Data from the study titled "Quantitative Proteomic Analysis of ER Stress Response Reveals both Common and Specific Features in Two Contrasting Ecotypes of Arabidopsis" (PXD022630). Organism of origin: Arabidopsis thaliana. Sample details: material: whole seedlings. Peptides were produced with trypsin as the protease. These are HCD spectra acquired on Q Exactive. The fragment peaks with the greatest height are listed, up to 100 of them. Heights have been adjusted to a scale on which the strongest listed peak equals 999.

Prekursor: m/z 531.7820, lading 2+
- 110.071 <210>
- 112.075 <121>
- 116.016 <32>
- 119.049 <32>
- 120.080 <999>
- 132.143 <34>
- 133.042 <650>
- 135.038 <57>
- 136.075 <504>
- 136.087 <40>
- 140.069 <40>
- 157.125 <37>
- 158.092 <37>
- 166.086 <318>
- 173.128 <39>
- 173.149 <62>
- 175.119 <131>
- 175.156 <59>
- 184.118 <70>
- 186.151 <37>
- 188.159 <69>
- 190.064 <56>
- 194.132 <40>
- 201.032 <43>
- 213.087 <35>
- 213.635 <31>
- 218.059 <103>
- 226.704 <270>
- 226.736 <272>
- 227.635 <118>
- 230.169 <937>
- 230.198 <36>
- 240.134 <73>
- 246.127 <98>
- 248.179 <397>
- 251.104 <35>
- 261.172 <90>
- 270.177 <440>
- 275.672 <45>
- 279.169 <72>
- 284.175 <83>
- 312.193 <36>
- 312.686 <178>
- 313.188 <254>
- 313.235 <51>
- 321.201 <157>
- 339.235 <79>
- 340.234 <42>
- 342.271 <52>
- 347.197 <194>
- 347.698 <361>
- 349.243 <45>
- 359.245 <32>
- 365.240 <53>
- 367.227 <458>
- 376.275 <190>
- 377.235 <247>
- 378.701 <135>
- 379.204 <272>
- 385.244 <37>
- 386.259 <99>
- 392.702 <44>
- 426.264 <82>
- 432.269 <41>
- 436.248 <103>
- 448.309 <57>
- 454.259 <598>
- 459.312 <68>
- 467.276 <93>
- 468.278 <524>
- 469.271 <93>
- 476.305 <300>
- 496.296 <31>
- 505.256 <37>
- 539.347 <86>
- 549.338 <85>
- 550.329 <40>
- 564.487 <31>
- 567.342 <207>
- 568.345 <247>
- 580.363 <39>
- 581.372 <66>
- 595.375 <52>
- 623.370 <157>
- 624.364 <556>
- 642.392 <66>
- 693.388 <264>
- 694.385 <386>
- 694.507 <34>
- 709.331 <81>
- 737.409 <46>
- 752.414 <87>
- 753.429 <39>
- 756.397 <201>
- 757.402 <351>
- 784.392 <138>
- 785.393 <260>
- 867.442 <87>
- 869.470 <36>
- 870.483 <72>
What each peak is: 166.086 [y1 +F] | 279.169 [y2 +L] | 367.227 [b1 +(tmt)-H] | 454.259 [b2 +S] | 567.342 [b3 +I] | 624.364 [b4 +G] | 312.686 [b4++] | 784.392 [b5 +C(cam)] | 392.702 [b5++] | 436.248 [b2-H2O] | 549.338 [b3-H2O] | 339.235 [a1] | 426.264 [a2] | 539.347 [a3] | 756.397 [a5] | 110.071 [imm. H] | 120.080 [imm. F] | 133.042 [imm. C(cam)] | 230.169 [tag ion]
First choice: (tmt)-HSIGC(cam)LF
Confidence in the match: 99%
PTMs: a TMT 6/10/11-plex tag on the N-terminus and carbamidomethylation on C5; Elemental formula: C45[13C]4H76N11[15N]O12S; Calculated monoisotopic mass: 1061.5531 Da; Mass error: -3.4 ppm; Bonds covered: 6 of 6; Precursor neutral mass: 1061.549 Da